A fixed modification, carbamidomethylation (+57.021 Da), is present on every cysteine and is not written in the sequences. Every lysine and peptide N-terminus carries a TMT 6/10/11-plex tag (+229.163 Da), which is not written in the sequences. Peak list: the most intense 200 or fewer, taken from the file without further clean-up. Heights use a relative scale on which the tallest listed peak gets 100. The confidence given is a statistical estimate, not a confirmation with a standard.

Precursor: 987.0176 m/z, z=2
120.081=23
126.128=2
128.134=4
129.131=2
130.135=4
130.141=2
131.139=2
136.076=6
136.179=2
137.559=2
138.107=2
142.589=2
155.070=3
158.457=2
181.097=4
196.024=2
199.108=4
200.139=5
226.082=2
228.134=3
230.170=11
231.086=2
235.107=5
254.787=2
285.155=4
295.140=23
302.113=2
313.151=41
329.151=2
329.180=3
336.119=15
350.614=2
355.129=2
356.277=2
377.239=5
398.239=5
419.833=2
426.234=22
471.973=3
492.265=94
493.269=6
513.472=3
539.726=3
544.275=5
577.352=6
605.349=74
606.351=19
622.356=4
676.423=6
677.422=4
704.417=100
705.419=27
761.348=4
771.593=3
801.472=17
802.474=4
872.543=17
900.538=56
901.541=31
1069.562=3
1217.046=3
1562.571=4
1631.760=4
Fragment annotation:
- 313.151: y2
- 761.348: y6
- 377.239: b1
- 492.265: b2
- 605.349: b3
- 704.417: b4
- 801.472: b5
- 900.538: b6
- 577.352: a3
- 676.423: a4
- 872.543: a6
- 181.097: internal PT-H2O
- 199.108: internal PT
- 200.139: internal NL-CO
- 228.134: internal NL
- 329.180: internal TNL
- 336.119: internal YGD
- 426.234: internal PTNL
- 622.356: internal PVPTNL
- 120.081: imm(F)
- 136.076: imm(Y)
- 230.170: tag ion
- 126.128: tag reporter
- 128.134: tag reporter
- 129.131: tag reporter
- 130.135: tag reporter
- 130.141: tag reporter
- 131.139: tag reporter
- 493.269: b2+i
- 606.351: b3+i
- 677.422: a4+i
- 705.419: b4+i
- 802.474: b5+i
- 901.541: b6+i
Candidates:
1. FDLVPVPTNLYGDFF (secure)
Modified residues: only the fixed ones
Theoretical neutral mass: 1972.0185 Da
Error: +1.1 ppm
Protein match: Gelsolin (GSN, P06396)
Residues: 76-90
Organism: Homo sapiens
Observed mass: 1972.021 Da
Cleavage: one end was not made by the enzyme

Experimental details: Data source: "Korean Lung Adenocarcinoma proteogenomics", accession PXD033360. Derived from Homo sapiens. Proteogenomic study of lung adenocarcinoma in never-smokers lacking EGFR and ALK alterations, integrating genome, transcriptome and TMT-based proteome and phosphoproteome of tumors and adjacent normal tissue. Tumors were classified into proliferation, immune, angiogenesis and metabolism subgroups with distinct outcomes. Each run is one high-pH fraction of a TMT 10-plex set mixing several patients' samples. Sample conditions: material: lung tissue; clinical group: never-smoker lung adenocarcinoma without EGFR or ALK alteration; extract: tryptic peptides, high-pH reversed-phase fraction, global proteome; fraction: 15. Peptides were produced with trypsin as the protease. MS instrument: Q Exactive | fragmentation: HCD.